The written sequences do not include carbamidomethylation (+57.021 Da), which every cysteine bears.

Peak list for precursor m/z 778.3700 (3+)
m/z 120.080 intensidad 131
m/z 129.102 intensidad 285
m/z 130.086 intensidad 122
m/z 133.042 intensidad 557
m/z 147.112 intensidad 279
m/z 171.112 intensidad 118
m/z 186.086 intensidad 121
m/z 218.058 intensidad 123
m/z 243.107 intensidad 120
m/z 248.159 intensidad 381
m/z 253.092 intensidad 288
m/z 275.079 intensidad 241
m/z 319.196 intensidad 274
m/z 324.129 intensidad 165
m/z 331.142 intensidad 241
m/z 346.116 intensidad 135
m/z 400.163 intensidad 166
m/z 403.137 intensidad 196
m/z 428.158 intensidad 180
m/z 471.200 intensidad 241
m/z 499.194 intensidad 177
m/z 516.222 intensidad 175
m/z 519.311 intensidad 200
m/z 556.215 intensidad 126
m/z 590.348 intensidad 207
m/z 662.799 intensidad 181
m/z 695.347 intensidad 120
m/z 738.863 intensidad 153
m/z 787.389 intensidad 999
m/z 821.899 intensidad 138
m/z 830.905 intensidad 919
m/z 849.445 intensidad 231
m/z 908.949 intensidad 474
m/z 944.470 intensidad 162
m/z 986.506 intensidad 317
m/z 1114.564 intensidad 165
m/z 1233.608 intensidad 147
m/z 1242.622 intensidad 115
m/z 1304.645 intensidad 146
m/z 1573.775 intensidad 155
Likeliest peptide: LGCNAGVSPSFQQHCVASLATK picked at isotope +1 0.50; LGCN(deam)AGVSPSFQQHCVASLATK 0.40
From protein: Inositol-tetrakisphosphate 1-kinase (ITPK1, Q13572) | Organism: Homo sapiens | Observed mass: 2332.088 Da (M+1 peak)
Assignments for the first candidate:
mz,ion
787.389,y14 2+
830.905,y15 2+
133.042,immonium C(cam)
908.949,y17 2+
248.159,y2
986.506,y9
129.102,y1-H2O
147.112,y1
319.196,y3
331.142,b3
275.079,int CN
849.445,y8
590.348,y6
519.311,y5
403.137,int GCNA
428.158,b4-NH3
499.194,b5-NH3
516.222,b5
1114.564,y10
944.470,y18 2+
1573.775,y14
738.863,y13 2+
821.899,y15-H2O 2+
346.116,int CNA
120.080,immonium F
556.215,b6-NH3
218.058,int GC
130.086,y1-NH3
186.086,int NA
243.107,int NAG
695.347,y12 2+
171.112,b2
1242.622,y11

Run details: Species sampled: Homo sapiens. Sample conditions: strain: HEK293; material: cells; extract: total proteome; method: SILAC labelling; fraction: 10. Peptides were generated by digestion with trypsin. Fragmentation: HCD.